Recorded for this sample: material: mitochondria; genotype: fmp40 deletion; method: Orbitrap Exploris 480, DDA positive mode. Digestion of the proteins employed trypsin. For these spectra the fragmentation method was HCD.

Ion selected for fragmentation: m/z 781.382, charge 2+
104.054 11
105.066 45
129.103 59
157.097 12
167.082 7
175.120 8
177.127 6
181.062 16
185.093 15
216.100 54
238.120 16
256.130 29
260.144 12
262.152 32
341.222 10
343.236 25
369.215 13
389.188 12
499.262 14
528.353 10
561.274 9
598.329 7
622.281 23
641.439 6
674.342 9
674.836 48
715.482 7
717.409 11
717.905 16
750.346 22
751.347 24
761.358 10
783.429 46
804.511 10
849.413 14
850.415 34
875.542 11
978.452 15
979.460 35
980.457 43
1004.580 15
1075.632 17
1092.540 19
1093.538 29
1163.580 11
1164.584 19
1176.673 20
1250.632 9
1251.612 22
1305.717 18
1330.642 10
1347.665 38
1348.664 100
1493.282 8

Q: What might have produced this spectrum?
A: SQPSALEVQGTSDSR
Assignment confidence: very strong, 99%
Competing matches: none in contention

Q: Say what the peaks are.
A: 175.120 (y1); 216.100 (b2); 262.152 (y2); 622.281 (y6); 750.346 (y7); 849.413 (y8); 978.452 (y9)

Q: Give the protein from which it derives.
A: Tyrosine--tRNA ligase, mitochondrial (MSY1, P48527), residues 38 to 52.

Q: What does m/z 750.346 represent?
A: That peak, m/z 750.346, is y7: the last 7 residues (QGTSDSR), charge 1+.